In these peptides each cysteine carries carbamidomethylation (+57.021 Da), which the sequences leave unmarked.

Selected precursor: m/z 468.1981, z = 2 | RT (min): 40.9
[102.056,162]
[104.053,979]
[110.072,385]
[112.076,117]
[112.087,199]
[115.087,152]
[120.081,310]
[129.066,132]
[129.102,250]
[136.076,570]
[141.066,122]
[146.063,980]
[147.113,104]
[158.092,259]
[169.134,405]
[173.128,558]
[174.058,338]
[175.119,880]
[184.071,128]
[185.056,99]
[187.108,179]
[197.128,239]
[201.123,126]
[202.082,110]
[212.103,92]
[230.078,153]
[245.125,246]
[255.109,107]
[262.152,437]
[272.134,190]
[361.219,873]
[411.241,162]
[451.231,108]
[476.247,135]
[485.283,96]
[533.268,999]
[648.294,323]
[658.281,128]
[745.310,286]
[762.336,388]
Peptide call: (+42.01)-MNDGDVSR
Confidence: secure
Could also be: n/a
Monoisotopic mass: 934.3814 Da | Mass error: +0.2 ppm | Intensity explained: 62% | Source protein: V-type proton ATPase subunit E1 (VHA-E1, Q39258) | Protein positions: 1-8 | Observed mass: 934.382 Da
Marked peaks: 175.119 = y1+; 262.152 = y2+; 361.219 = y3+; 476.247 = y4+; 533.268 = y5+; 648.294 = y6+; 762.336 = y7+; 174.058 = b1+; 158.092 = y1-NH3+; 245.125 = y2-NH3+; 745.310 = y7-NH3+; 146.063 = a1+; 187.108 = VS internal; 202.082 = ND-CO internal; 230.078 = ND internal; 104.053 = imm M; 112.087 = imm R-NH3

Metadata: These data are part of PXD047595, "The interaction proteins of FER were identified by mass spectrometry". Species sampled: Arabidopsis thaliana. The sample: genotype: FER-GFP transgenic; treatment: FER-GFP pull-down. Peptides were produced with trypsin as the protease. Instrument = Q Exactive Plus; fragmentation = HCD.